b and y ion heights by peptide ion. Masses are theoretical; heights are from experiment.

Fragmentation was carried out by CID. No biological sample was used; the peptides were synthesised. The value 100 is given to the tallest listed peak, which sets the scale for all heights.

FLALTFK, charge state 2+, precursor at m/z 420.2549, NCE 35
147.113,1 "y1" | 261.160,49 "b2" | 290.179,1 "y5^2+" | 294.181,2 "y2" | 332.197,8 "b3" |
346.721,1 "y6^2+" | 395.229,6 "y3" | 445.281,1 "b4" | 508.313,11 "y4" | 546.329,1 "b5" |
579.350,100 "y5" | 692.434,7 "y6" | 693.397,4 "b6"

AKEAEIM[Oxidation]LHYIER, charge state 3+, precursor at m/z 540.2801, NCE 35
165.095,1 "b3^2+" | 175.119,2 "y1" | 200.139,9 "b2" | 209.126,1 "y3^2+" | 265.134,1 "b5^2+" |
290.658,1 "y4^2+" | 304.162,1 "y2" | 329.182,6 "b3" | 359.188,3 "y5^2+" | 395.194,1 "b7^2+" |
400.219,2 "b4" | 415.730,1 "y6^2+" | 417.246,4 "y3" | 489.247,4 "y7^2+" | 520.266,13 "b9^2+" |
529.262,4 "b5" | 545.789,1 "y8^2+" | 580.309,9 "y4" | 601.797,4 "b10^2+" | 610.311,8 "y9^2+" |
642.346,1 "b6" | 645.829,35 "y10^2+" | 658.339,1 "b11^2+" | 710.350,100 "y11^2+" | 717.368,6 "y5" |
722.861,5 "b12^2+" | 774.398,1 "y12^2+" | 789.381,1 "b7" | 830.452,3 "y6" | 902.465,1 "b8" |
977.487,2 "y7" | 1039.524,1 "b9" | 1090.571,1 "y8" | 1202.587,1 "b10"

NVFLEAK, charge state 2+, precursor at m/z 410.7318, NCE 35
147.113,1 "y1" | 214.119,28 "b2" | 218.150,3 "y2" | 304.176,1 "y5^2+" | 347.193,2 "y3" |
353.710,4 "y6^2+" | 361.187,5 "b3" | 460.277,6 "y4" | 474.271,1 "b4" | 603.314,2 "b5" |
607.345,100 "y5" | 674.351,1 "b6" | 706.413,1 "y6"

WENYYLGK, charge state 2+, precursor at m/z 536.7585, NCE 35
204.134,13 "y2" | 316.129,27 "b2" | 317.218,12 "y3" | 322.176,1 "y5^2+" | 379.198,1 "y6^2+" |
430.172,4 "b3" | 443.719,1 "y7^2+" | 480.282,10 "y4" | 593.235,3 "b4" | 643.345,13 "y5" |
756.299,3 "b5" | 757.388,100 "y6" | 869.383,7 "b6" | 886.430,18 "y7" | 926.404,2 "b7"

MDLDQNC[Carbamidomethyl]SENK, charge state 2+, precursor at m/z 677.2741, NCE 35
247.075,33 "b2" | 261.156,22 "y2" | 319.134,1 "y5^2+" | 360.159,26 "b3" | 376.156,4 "y6^2+" |
390.198,13 "y3" | 440.185,6 "y7^2+" | 475.186,40 "b4" | 477.230,44 "y4" | 497.698,3 "y8^2+" |
554.240,78 "y9^2+" | 603.244,32 "b5" | 611.754,17 "y10^2+" | 637.261,48 "y5" | 717.287,18 "b6" |
751.304,84 "y6" | 877.318,21 "b7" | 879.362,69 "y7" | 964.350,7 "b8" | 994.389,100 "y8" |
1093.392,22 "b9" | 1107.474,42 "y9" | 1207.435,13 "b10" | 1222.500,16 "y10"

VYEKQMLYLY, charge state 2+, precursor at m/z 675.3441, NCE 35
182.081,1 "y1" | 263.139,7 "b2" | 295.165,32 "y2" | 390.191,4 "b6^2+" | 392.182,5 "b3" |
446.733,2 "b7^2+" | 458.229,20 "y3" | 479.757,1 "y7^2+" | 520.277,4 "b4" | 528.265,53 "b8^2+" |
544.278,1 "y8^2+" | 571.313,49 "y4" | 584.807,100 "b9^2+" | 625.810,3 "y9^2+" | 648.335,6 "b5" |
702.353,2 "y5" | 779.376,17 "b6" | 830.412,2 "y6" | 892.460,56 "b7" | 958.507,7 "y7" |
1055.523,81 "b8" | 1087.549,14 "y8" | 1168.607,18 "b9" | 1250.613,1 "y9"

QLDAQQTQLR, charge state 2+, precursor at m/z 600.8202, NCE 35
175.119,7 "y1" | 242.150,10 "b2" | 288.203,38 "y2" | 323.188,1 "y5^2+" | 357.177,5 "b3" |
416.262,40 "y3" | 422.735,9 "y7^2+" | 428.214,10 "b4" | 480.249,10 "y8^2+" | 517.309,85 "y4" |
536.791,3 "y9^2+" | 556.273,9 "b5" | 645.368,100 "y5" | 684.331,7 "b6" | 773.426,53 "y6" |
785.379,5 "b7" | 844.464,21 "y7" | 913.437,7 "b8" | 959.490,62 "y8" | 1026.521,6 "b9" |
1072.575,1 "y9"

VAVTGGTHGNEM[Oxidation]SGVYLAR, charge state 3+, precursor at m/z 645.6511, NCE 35
246.156,2 "y2" | 261.655,1 "y4^2+" | 270.181,8 "b3" | 311.190,1 "y5^2+" | 359.240,5 "y3" |
362.193,1 "b8^2+" | 371.229,8 "b4" | 383.216,1 "y7^2+" | 428.250,4 "b5" | 447.725,2 "b10^2+" |
456.734,3 "y8^2+" | 485.272,1 "b6" | 512.246,4 "b11^2+" | 521.255,5 "y9^2+" | 522.303,26 "y4" |
578.277,2 "y10^2+" | 585.764,11 "b12^2+" | 586.320,11 "b7" | 606.788,7 "y11^2+" | 621.372,7 "y5" |
629.280,11 "b13^2+" | 657.791,6 "b14^2+" | 675.317,2 "y12^2+" | 678.393,10 "y6" | 707.325,15 "b15^2+" |
723.378,2 "b8" | 725.841,3 "y13^2+" | 754.352,16 "y14^2+" | 765.425,13 "y7" | 780.400,1 "b9" |
782.862,57 "y15^2+" | 788.857,6 "b16^2+" | 833.386,100 "y16^2+" | 845.399,3 "b17^2+" | 882.920,86 "y17^2+" |
894.443,5 "b10" | 912.461,3 "y8" | 918.439,11 "y18^2+" | 1023.485,3 "b11" | 1041.503,1 "y9" |
1155.546,1 "y10" | 1170.521,1 "b12" | 1212.568,1 "y11" | 1314.574,1 "b14"

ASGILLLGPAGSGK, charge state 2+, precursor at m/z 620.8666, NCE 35
204.134,1 "y2" | 216.098,1 "b3" | 291.166,1 "y3" | 329.182,5 "b4" | 348.188,2 "y4" |
400.237,1 "y9^2+" | 419.225,1 "y5" | 442.266,8 "b5" | 456.779,1 "y10^2+" | 513.321,1 "y11^2+" |
516.278,29 "y6" | 541.832,1 "y12^2+" | 555.350,22 "b6" | 573.299,100 "y7" | 585.348,1 "y13^2+" |
668.434,59 "b7" | 686.383,27 "y8" | 725.456,19 "b8" | 799.467,17 "y9" | 822.508,1 "b9" |
893.545,3 "b10" | 912.551,16 "y10" | 950.567,2 "b11" | 1025.635,1 "y11" | 1037.599,2 "b12" |
1082.657,1 "y12" | 1094.620,1 "b13" | 1169.689,1 "y13"

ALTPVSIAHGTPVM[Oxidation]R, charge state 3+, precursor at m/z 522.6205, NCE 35
175.119,1 "y1" | 185.128,7 "b2" | 211.115,1 "y3^2+" | 259.641,1 "y4^2+" | 286.176,17 "b3" |
310.165,1 "y5^2+" | 322.154,1 "y2" | 338.676,1 "y6^2+" | 383.229,1 "b4" | 407.205,2 "y7^2+" |
421.223,1 "y3" | 442.724,1 "y8^2+" | 474.269,1 "b10^2+" | 482.297,2 "b5" | 499.266,1 "y9^2+" |
518.276,10 "y4" | 542.782,5 "y10^2+" | 569.329,1 "b6" | 573.319,1 "b12^2+" | 592.316,16 "y11^2+" |
619.323,1 "y5" | 622.854,1 "b13^2+" | 640.843,100 "y12^2+" | 676.345,3 "y6" | 682.413,1 "b7" |
691.366,89 "y13^2+" | 696.371,1 "b14^2+" | 753.451,1 "b8" | 813.404,1 "y7" | 884.441,1 "y8" |
947.531,1 "b10" | 1048.579,1 "b11"